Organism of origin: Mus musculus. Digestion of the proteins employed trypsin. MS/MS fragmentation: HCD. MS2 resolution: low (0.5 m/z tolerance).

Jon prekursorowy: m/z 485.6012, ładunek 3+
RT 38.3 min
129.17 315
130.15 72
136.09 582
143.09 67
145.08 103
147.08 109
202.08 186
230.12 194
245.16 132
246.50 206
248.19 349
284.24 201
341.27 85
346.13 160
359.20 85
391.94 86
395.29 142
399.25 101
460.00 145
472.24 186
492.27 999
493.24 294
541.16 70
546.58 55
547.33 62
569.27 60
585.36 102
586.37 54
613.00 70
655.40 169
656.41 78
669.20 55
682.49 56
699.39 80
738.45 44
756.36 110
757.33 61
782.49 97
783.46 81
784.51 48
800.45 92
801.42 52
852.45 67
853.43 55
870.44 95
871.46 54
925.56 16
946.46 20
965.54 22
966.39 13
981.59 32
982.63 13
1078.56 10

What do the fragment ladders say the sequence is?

Precursor neutral mass is 1453.782 Da (m/z 485.6012, charge state 3+).

y ladder as read from the C-terminus, with water plus a proton (19.018) as the base:
y1 147.08: +128.06 = K/Q
y2 248.19: +101.11 = T
y3 395.29: +147.10 = F
y4 492.27: +96.98 = P
y5 655.40: +163.13 = Y
y6 756.36: +100.96 = T
y7 870.44: +114.08 = N
Final y -> MH+: 584.35 = an open gap

b series, N-terminal end first, starting from the mass of a proton (1.007):
b2 230.12: +229.11 = a gap consistent with D + N, or K/Q + T
b3 359.20: +129.08 = E
b4 472.24: +113.04 = L/I
b5 585.36: +113.12 = L/I
b6 699.39: +114.03 = N
b7 800.45: +101.06 = T

Reading, N- to C-terminus: {229.11}ELLNTYPFT(K/Q) (unresolved stretches are given as masses). I and L are not distinguished.

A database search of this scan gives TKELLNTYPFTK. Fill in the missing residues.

The gap of 229.11 is TK, calculated 229.143.
The whole peptide comes to 1453.782 Da, against 1453.782 measured.

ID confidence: 0.99
Fragment annotation:
y1-H2O+	129.17
Imm-Y	136.09
y1+	147.08
a2+	202.08
b2+	230.12
y2+	248.19
b6-H2O++ or b3-H2O+	341.27
b3+	359.20
b7-H2O++	391.94
y3+	395.29
b4+	472.24
y4+	492.27
y4+ isotope	493.24
b5+	585.36
y5+	655.40
y5+ isotope	656.41
b6+	699.39
y6-H2O+	738.45
y6+	756.36
y6+ isotope	757.33
b7-H2O+	782.49
b7+	800.45
b7+ isotope	801.42
y7-H2O+	852.45
y7+	870.44
y7+ isotope	871.46
b8-NH3+	946.46
y8-H2O+	965.54
y8-H2O+ isotope	966.39